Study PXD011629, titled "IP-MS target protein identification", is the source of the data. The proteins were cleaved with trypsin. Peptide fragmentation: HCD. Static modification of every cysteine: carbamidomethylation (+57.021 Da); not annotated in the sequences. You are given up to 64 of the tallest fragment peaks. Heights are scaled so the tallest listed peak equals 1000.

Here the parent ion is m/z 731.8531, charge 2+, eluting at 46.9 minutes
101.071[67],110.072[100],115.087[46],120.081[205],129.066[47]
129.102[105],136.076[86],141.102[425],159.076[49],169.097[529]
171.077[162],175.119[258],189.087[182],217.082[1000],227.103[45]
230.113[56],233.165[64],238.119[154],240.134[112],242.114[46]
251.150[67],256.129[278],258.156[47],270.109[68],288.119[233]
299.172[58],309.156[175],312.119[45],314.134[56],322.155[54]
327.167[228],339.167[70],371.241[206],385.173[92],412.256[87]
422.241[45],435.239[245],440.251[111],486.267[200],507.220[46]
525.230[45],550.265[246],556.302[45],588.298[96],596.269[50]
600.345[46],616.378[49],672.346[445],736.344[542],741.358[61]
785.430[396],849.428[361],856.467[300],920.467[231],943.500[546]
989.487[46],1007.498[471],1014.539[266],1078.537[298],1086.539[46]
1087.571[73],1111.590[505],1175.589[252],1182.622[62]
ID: TDAPASALWDIM[Oxidation]R
Match confidence: near certain, 99%
Other contenders: none in contention
Theoretical neutral mass: 1461.6922 Da
Matched intensity: 84%
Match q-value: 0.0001
Organism: Homo sapiens
Measured neutral mass: 1461.692 Da
Annotated peaks: {"175.12": "y1", "322.16": "y2", "435.24": "y3", "550.27": "y4", "736.34": "y5", "849.43": "y6", "920.47": "y7", "1007.50": "y8", "1078.54": "y9", "1175.59": "y10", "588.30": "y10++", "217.08": "b2", "288.12": "b3", "385.17": "b4", "258.16": "y2-CH4SO", "371.24": "y3-CH4SO", "486.27": "y4-CH4SO", "672.35": "y5-CH4SO", "785.43": "y6-CH4SO", "856.47": "y7-CH4SO", "943.50": "y8-CH4SO", "989.49": "y8-H2O", "1014.54": "y9-CH4SO", "1111.59": "y10-CH4SO", "556.30": "y10-CH4SO++", "1182.62": "y11-CH4SO", "270.11": "b3-H2O", "525.23": "b6-H2O", "596.27": "b7-H2O", "189.09": "a2", "141.10": "internal AP-CO", "159.08": "internal AS", "169.10": "internal AP", "230.11": "internal ASA", "238.12": "internal PAS-H2O", "240.13": "internal APA", "256.13": "internal PAS", "327.17": "internal APAS", "440.25": "internal PASAL"}